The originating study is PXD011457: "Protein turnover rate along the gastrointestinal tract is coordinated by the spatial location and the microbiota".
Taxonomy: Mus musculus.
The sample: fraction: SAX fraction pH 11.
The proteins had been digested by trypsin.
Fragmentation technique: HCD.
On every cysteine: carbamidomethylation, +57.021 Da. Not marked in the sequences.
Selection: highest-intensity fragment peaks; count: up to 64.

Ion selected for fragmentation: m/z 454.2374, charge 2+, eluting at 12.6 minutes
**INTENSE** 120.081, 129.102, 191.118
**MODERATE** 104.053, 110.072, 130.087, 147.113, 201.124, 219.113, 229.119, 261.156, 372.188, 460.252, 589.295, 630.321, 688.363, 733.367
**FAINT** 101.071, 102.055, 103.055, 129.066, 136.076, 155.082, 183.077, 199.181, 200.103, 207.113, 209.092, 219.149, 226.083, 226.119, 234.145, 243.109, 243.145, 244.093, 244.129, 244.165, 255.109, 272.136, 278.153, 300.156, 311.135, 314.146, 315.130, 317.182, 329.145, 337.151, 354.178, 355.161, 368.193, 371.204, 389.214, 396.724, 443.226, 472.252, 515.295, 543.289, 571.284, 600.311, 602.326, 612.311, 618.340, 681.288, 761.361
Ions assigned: 147.113 is y1 +K | 278.153 is y2 +M | 396.724 is y7++ | 272.136 is b2 +DR | 472.252 is b4 +LS | 543.289 is b5 +A | 630.321 is b6 +S | 761.361 is b7 +M | 129.102 is y1-H2O | 130.087 is y1-NH3 | 255.109 is b2-NH3 | 368.193 is b3-NH3 | 612.311 is b6-H2O | 515.295 is a5 | 602.326 is a6 | 733.367 is a7 | 104.053 is Imm-M
Match: DRLSASMK
Match confidence: fairly confident, 95%
PTMs: none | Calculated monoisotopic mass: 906.4593 Da | Bond coverage: 6 of 7 | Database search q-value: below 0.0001 | Precursor neutral mass: 906.460 Da | Order not shown by the fragments: L3-S4
Probably mixed in: AFVEAQNK/2 at m/z 453.74, with 219.113 is b2 | 261.156 is y2 | 389.214 is y3 | 460.252 is y4 | 589.295 is y5 | 688.363 is y6